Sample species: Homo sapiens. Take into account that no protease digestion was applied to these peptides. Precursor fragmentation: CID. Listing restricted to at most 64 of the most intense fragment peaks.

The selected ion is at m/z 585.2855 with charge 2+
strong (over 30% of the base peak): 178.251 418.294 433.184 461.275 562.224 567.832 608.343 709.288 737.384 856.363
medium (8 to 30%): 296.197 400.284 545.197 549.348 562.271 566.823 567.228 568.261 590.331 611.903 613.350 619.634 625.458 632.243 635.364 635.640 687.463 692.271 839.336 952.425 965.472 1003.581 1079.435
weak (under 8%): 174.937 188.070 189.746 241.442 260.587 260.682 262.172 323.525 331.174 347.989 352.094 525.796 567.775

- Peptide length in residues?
  Peptide length = 9 residues.

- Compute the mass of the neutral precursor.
  1168.556 Da, calculated as (m/z − 1.00728) × 2.

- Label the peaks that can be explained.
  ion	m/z
b3-H2O	296.197
y3	433.184
b4	461.275
y4-NH3	545.197
y4	562.224
b5-H2O	590.331
b5	608.343
y5-NH3	692.271
y5	709.288
b6	737.384
y6-NH3	839.336
y6	856.363
y7-NH3	952.425
b8	965.472

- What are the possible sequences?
  1. VTIFFENNW (99%)

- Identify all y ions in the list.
  y3, y4, y5 and y6.